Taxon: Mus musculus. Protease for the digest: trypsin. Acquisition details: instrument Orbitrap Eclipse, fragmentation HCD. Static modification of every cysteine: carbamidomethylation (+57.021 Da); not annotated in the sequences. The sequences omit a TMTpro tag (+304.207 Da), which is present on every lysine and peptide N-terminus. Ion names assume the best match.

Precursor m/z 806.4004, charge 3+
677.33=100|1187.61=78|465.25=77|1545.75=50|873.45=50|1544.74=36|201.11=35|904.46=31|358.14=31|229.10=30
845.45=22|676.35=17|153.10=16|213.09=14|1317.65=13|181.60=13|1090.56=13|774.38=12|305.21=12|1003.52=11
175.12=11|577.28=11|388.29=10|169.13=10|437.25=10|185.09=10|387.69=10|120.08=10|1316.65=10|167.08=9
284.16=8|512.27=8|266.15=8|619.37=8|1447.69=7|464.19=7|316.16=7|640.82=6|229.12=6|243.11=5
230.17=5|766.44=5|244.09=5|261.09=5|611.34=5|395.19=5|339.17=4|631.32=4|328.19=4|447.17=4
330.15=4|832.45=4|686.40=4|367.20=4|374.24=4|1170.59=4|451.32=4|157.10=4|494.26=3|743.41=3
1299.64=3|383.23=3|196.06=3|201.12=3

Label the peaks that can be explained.
| m/z | ion |
|---|---|
| 175.12 | y1 +R |
| 464.19 | y3 +CE |
| 577.28 | y4 +I |
| 676.35 | y5 +V |
| 904.46 | y7 +VE |
| 1003.52 | y8 +V |
| 1090.56 | y9 +S |
| 1187.61 | y10 +P |
| 1316.65 | y11 +E |
| 1447.69 | y12 +M |
| 1544.74 | y13 +P |
| 465.25 | b1 +C |
| 677.33 | b3 +PD |
| 774.38 | b4 +P |
| 873.45 | b5 +V |
| 447.17 | y3-NH3 |
| 1170.59 | y10-NH3 |
| 437.25 | a1 |
| 845.45 | a5 |
| 157.10 | internal PS-CO |
| 167.08 | internal PS-H2O |
| 185.09 | internal PS |
| 201.11 | internal PM-CO |
| 201.12 | internal VE-CO |
| 213.09 | internal PD |
| 229.10 | internal PM |
| 229.12 | internal VE |
| 261.09 | internal ME |
| 266.15 | internal PSV-H2O |
| 284.16 | internal PSV |
| 328.19 | internal VVE |
| 358.14 | internal PME |
| 383.23 | internal PSVV |
| 512.27 | internal PSVVE |
| 611.34 | internal PSVVEV |
| 305.21 | cleaved tag |
| 1317.65 | y11 M+1 |
| 1545.75 | y13 M+1 |

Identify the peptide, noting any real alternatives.
CPDPVPMEPSVVEVICER
Certainty: very high, 99%